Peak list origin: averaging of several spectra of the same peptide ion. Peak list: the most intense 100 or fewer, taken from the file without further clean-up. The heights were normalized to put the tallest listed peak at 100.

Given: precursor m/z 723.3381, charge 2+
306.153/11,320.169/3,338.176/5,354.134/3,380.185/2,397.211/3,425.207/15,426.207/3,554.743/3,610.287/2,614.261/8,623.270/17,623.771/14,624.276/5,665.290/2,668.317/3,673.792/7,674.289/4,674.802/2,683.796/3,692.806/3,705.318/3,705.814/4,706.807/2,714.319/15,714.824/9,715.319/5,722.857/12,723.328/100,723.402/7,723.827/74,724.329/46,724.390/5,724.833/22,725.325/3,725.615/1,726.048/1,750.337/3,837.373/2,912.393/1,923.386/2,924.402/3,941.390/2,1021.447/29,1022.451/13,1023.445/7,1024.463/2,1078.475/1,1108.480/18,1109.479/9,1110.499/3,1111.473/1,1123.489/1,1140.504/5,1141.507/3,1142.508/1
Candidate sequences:
* VTHSPSSSELDMR	99%
Elemental formula: C58H96N18O23S
Calculated monoisotopic mass: 1444.6616 Da
Explained intensity: 89%
Bonds covered: 9 of 12
Residues whose order the peaks leave open: S8-E9, L10-D11, M12-R13
Fragment matches:
723.328 parent 2+
723.827 parent 2+ isotope
724.329 parent 2+ 2nd isotope
1021.447 y9
724.833 parent 2+ 3rd isotope
1108.480 y10
623.270 y11 2+
425.207 b4
714.319 parent-H2O 2+
623.771 y11 2+ isotope
1022.451 y9 isotope
306.153 y2
1109.479 y10 isotope
714.824 parent-H2O 2+ isotope
614.261 y11-H2O 2+
1023.445 y9 2nd isotope
673.792 y12 2+
715.319 parent-H2O 2+ 2nd isotope
624.276 y11 2+ 2nd isotope
1140.504 b11
338.176 b3
674.289 y12 2+ isotope
554.743 y10 2+
750.337 y6
924.402 y8
1110.499 y10 2nd isotope
320.169 b3-H2O
426.207 b4 isotope
397.211 a4
1141.507 b11 isotope
837.373 y7
1024.463 y9 3rd isotope
665.290 y12-NH3 2+
674.802 y12 2+ 2nd isotope
1142.508 b11 2nd isotope
912.393 b9

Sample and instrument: The sample comes from Zea mays. These are CID spectra.